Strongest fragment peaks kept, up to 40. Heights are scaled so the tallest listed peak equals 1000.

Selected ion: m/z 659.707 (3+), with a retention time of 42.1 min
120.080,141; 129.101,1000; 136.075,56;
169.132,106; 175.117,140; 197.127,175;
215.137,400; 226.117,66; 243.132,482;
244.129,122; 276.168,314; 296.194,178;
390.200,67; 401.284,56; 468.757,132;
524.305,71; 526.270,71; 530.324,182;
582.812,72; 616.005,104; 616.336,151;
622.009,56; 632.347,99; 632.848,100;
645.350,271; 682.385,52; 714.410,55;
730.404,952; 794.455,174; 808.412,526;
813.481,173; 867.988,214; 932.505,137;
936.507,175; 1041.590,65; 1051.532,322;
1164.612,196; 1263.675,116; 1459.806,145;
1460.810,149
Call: IEFKPVVIDKYDE[Methyl]IVR
Estimated confidence: 80%
Next best: another sequence or form (confidence 20%)
Neutral mass: 1976.099 Da
Assigned peaks:
730.40  y12 2+
808.41  y6
243.13  b2
215.14  a2
1051.53  y8
276.17  FK internal
645.35  y5
867.99  y14 2+
1164.61  y9
530.32  y4
296.19  PVV internal
936.51  y7
197.13  PV internal
794.46  y13 2+
813.48  b7
1460.81  y12 iso1
1459.81  y12
120.08  imm F
175.12  y1
932.51  y15 2+
468.76  y7 2+
244.13  DK internal
1263.68  y10
169.13  PV-CO internal
632.85  y10 2+ iso1
632.35  y10 2+
582.81  y9 2+
524.31  PVVID internal
526.27  y8 2+
390.20  b3
1041.59  b9
622.01  y15 3+
136.08  imm Y
714.41  b6

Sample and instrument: The proteins had been digested by trypsin. The peptide ions were fragmented by HCD; the mass spectrometer was Orbitrap Exploris 480.